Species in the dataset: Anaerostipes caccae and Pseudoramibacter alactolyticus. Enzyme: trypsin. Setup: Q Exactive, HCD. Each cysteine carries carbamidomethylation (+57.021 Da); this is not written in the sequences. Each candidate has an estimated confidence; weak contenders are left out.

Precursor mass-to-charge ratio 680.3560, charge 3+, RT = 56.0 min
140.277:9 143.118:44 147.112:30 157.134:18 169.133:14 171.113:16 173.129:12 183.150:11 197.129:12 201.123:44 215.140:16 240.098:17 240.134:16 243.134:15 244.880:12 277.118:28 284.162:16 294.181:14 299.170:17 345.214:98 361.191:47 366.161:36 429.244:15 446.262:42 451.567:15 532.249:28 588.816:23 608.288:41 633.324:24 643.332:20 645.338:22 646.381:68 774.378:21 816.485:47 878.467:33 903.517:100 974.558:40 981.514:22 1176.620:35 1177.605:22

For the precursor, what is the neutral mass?
By the relation M = (m/z − 1.00728) × 3, M is 2038.046 Da.

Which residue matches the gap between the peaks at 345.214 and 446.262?
The peaks are 101.048 apart, matching threonine (T) with residue mass 101.048.

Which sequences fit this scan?
GIQQAFEQYASGLSLTPTK
Reliability: high, 99%

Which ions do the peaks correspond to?
903.517 -> y9, 345.214 -> y3, 646.381 -> y6, 816.485 -> y8, 201.123 -> internal LS, 143.118 -> a2, 446.262 -> y4, 974.558 -> y10, 147.112 -> y1, 277.118 -> internal FE, 645.338 -> b6, 774.378 -> b7, 299.170 -> b3, 215.140 -> internal LT, 171.113 -> b2, 197.129 -> internal LT-H2O, 173.129 -> internal LS-CO

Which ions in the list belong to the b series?
b2, b3, b6 and b7.

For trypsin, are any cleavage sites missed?
None were missed.

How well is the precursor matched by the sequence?
Calculated m/z: 680.3530; error: +4.4 ppm.

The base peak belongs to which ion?
You are looking at y9 at m/z 903.517, which corresponds to the last 9 residues (SGLSLTPTK), charge 1+.